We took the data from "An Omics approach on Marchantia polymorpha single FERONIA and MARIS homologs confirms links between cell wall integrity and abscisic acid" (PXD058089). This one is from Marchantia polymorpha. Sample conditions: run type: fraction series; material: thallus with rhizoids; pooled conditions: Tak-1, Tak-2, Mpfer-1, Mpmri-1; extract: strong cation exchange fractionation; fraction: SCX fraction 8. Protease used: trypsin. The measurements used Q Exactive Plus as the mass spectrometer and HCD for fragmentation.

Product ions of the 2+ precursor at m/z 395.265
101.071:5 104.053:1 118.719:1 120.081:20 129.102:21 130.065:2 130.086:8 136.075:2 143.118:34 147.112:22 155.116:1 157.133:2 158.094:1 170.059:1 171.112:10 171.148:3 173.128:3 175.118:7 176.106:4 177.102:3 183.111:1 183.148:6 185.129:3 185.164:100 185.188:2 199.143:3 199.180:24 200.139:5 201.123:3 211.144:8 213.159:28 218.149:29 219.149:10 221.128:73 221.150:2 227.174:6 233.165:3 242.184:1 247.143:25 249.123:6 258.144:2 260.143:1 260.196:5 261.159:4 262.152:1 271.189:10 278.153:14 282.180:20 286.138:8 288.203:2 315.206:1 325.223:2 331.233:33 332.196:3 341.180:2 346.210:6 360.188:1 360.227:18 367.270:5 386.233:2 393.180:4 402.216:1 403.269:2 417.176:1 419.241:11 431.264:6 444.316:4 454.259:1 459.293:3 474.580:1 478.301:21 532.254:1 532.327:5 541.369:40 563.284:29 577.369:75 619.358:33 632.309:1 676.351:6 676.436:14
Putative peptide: LVVFLAK (confidence 99%)
PTMs: none | Chemical formula: C40H68N8O8 | Calculated monoisotopic mass: 788.5160 Da | Measured neutral mass: 788.515 Da | Stretches of unproven order: none
Annotation: 147.112 is y1 | 218.149 is y2 | 331.233 is y3 | 478.301 is y4 | 577.369 is y5 | 676.436 is y6 | 213.159 is b2 | 459.293 is b4 | 129.102 is y1-H2O | 130.086 is y1-NH3 | 200.139 is y2-H2O | 201.123 is y2-NH3 | 185.164 is a2 | 332.196 is int FLA | 346.210 is int VVF | 360.227 is int VFL | 431.264 is int VFLA | 120.081 is imm F